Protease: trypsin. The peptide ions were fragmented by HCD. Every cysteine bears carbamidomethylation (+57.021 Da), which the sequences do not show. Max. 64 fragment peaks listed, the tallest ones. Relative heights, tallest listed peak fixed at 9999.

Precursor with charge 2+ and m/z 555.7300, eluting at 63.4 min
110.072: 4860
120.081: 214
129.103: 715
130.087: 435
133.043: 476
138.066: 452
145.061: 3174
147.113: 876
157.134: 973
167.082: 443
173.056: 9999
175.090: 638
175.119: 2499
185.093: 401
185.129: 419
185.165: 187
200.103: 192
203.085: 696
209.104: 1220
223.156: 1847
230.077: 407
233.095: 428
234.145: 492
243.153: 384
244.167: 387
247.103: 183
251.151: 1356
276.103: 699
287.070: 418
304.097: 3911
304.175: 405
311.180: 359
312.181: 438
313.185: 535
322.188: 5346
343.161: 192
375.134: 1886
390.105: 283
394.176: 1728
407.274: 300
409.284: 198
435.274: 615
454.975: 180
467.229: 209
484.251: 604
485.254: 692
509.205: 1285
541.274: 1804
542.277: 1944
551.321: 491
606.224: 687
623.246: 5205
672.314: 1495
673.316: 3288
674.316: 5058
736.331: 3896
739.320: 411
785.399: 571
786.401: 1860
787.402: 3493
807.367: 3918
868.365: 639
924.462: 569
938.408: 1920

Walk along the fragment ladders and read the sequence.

Precursor m/z 555.7300 at 2+ works out to 1109.445 Da neutral mass.

y series from the C-terminal end, starting value H2O + H+ (19.018):
y1 147.113: +128.095 = K
y2 234.145: +87.032 = S
y3 394.176: +160.031 = C(+57.02)
y4 509.205: +115.029 = D
y5 623.246: +114.041 = N
y6 736.331: +113.085 = L/I
y7 807.367: +71.036 = A
y8 938.408: +131.041 = M
From the final y ion to the full peptide (MH+): 172.04 = maybe D + G; order not shown

Reading the b ions from the N-terminus, with a proton (1.007) as the start:
b ion 173.056: +172.049 = maybe D + G; order not shown
b ion 304.097: +131.041 = M
b ion 375.134: +71.037 = A

The steps fix <172.049>MALNDCSK, where a mass stands for residues that they leave open. L is written for L/I.

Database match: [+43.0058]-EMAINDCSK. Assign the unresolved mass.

[+43.0058]-E weighs 172.048, for the gap of 172.049.
The peptide's calculated mass is 1109.448 Da.

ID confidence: 99%
What each peak is: 129.10 = y1-18 | 130.09 = y1-17 | 133.04 = immonium C(cam) | 145.06 = a1 | 147.11 = y1 | 157.13 = AI-28 internal | 173.06 = b1 | 175.09 = MA-28 internal | 185.13 = AI internal | 203.09 = MA internal | 230.08 = ND internal | 234.15 = y2 | 276.10 = a2 | 304.10 = b2 | 343.16 = IND internal | 375.13 = b3 | 394.18 = y3 | 509.21 = y4 | 606.22 = y5-17 | 623.25 = y5 | 736.33 = y6 | 807.37 = y7 | 938.41 = y8